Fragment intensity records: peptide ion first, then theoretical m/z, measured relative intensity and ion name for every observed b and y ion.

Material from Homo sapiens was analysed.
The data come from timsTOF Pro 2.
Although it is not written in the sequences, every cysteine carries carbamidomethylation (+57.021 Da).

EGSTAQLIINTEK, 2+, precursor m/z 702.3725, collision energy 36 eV
377.2031 40 y3
446.1881 42 b5
491.2460 44 y4
574.2467 42 b6
604.3301 100 y5
717.4141 71 y6
800.4149 7 b8
830.4982 25 y7
958.5568 20 y8
1029.5939 32 y9
1128.5895 7 b11
1130.6416 7 y10
1217.6736 18 y11
1274.6951 7 y12

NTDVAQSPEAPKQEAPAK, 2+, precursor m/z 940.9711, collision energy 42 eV
315.2027 66 y3
331.1248 59 b3
386.2398 44 y4
430.1932 60 b4
501.2303 100 b5
515.2824 46 y5
629.2889 50 b6
643.3409 71 y6
716.3210 40 b7
771.4359 12 y7
813.3737 62 b8
868.4887 49 y8
939.5258 65 y9
942.4163 16 b9
1165.6212 79 y11
1252.6532 40 y12
1366.6598 26 b13
1380.7118 27 y13
1451.7489 14 y14
1495.7023 29 b14
1566.7395 15 b15

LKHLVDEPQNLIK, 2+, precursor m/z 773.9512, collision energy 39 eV
260.1969 100 y2
373.2809 84 y3
487.3239 46 y4
492.3293 20 b4
591.3977 90 b5
706.4246 24 b6
712.4352 62 y6
841.4778 86 y7
956.5048 20 y8
1055.5731 88 y9
1168.6572 56 y10
1287.7056 26 b11
1305.7162 20 y11

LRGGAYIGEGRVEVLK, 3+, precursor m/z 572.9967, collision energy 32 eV
260.1969 16 y2
270.1924 19 b2
455.2725 50 b5
493.7851 30 y9^2+
565.8069 16 b11^2+
587.3763 22 y5
615.3411 27 b12^2+
618.3358 21 b6
667.3774 76 y12^2+
679.8624 100 b13^2+
729.3966 19 b14^2+
731.4199 7 b7
785.9387 35 b15^2+
788.4413 24 b8
800.4988 26 y7
917.4839 46 b9
986.5629 29 y9

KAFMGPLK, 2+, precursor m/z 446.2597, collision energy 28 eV
260.1969 94 y2
347.2078 33 b3
357.2496 48 y3
414.2711 37 y4
478.2483 100 b4
535.2697 55 b5
545.3116 80 y5
692.3800 63 y6
763.4171 39 y7

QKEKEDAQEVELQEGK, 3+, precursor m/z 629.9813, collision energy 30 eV
333.1768 100 y3
401.7189 43 y7^2+
415.2061 86 b7^2+
461.2354 29 y4
479.2354 73 b8^2+
514.2984 34 b4
530.2695 45 y9^2+
543.7567 84 b9^2+
565.7880 12 y10^2+
574.3195 67 y5
593.2910 62 b10^2+
643.3409 70 b5
703.3621 58 y6
778.3835 40 b13^2+
802.4305 57 y7
816.3916 26 y14^2+
871.4156 15 b15^2+
931.4731 23 y8
957.4636 29 b8
1086.5062 49 b9
1130.5688 31 y10
1185.5746 12 b10

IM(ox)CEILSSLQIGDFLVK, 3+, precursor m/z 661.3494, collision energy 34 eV
246.1812 16 y2
261.1267 67 b2
460.2660 16 y8^2+
506.3337 17 y4
550.2000 74 b4
621.3607 80 y5
663.2841 36 b5
678.3821 100 y6
776.3681 33 b6
791.4662 89 y7
919.5247 31 y8
950.4322 16 b8
1206.6729 16 y11
1319.7570 61 y12

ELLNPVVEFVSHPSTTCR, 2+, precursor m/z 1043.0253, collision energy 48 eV
335.1496 58 y2
356.2180 32 b3
470.2609 36 b4
567.3137 17 b5
666.3821 100 b6
721.3298 81 y6
765.4505 8 b7
894.4931 41 b8
945.4207 36 y8
1044.4891 10 y9
1191.5575 15 y10
1227.6620 38 b11
1320.6001 28 y11
1364.7208 10 b12
1419.6686 8 y12
1615.7897 17 y14

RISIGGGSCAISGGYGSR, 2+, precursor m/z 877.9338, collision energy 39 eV
539.2573 29 y5
596.2787 76 y6
867.4319 100 y9
959.4727 29 b10
1159.5889 64 b12
1285.5590 57 y14
1598.7592 52 y17

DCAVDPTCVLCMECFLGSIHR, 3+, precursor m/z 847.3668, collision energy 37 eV
276.0649 15 b2
312.1779 33 y2
347.1020 100 b3
425.2619 19 y3
446.1704 22 b4
512.2939 21 y4
561.1973 36 b5
569.3154 38 y5
682.3995 39 y6
705.3098 22 y11^2+
811.3860 29 y13^2+
829.4679 21 y7
891.4014 28 y14^2+
941.9252 5 y15^2+
989.4985 7 y8
990.4515 34 y16^2+
1047.9651 28 y17^2+
1097.4993 22 y18^2+
1118.5411 6 y9
1133.0178 35 y19^2+
1249.5817 5 y10
1291.5116 18 b11
1409.6123 14 y11
1522.6963 20 y12

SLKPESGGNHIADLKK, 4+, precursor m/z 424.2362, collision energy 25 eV
275.2078 55 y2
388.2918 53 y3
412.7531 100 y7^2+
426.2711 19 b4
526.7960 14 y10^2+
555.3137 35 b5
574.3559 50 y5
683.3597 14 y13^2+
687.4399 36 y6
824.4988 86 y7
1139.6167 35 y11